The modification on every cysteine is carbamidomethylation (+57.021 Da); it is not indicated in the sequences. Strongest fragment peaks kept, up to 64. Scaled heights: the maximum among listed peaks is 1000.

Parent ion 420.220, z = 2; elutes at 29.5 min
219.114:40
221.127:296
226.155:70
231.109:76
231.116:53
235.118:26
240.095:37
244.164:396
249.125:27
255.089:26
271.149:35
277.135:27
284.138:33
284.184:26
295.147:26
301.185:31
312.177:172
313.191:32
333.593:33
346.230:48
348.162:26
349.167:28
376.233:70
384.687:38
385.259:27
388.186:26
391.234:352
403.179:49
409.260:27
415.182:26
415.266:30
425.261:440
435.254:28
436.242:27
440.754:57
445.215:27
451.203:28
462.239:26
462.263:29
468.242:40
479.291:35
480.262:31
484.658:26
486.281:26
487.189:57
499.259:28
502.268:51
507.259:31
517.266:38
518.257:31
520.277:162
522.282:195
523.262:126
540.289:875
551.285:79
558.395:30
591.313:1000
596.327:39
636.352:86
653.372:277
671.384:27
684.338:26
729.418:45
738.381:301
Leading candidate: TFAEFPK
Match probability: 0.99
Intensity explained: 42%
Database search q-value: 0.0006
Protein's organism: Caulobacter vibrioides
Neutral mass: 838.425 Da
Marked peaks: FA internal (219.11), a2 (221.13), y2-H2O (226.16), b2-H2O (231.12), y2 (244.16), b2 (249.13), y3 (391.23), y4-H2O (502.27), y4 (520.28), y5 (591.31), y6 (738.38)

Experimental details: Organism: Caulobacter vibrioides NA1000. The sample: strain: NA1000; material: whole cells. Protein digestion was performed with trypsin. Spectra from timsTOF Pro.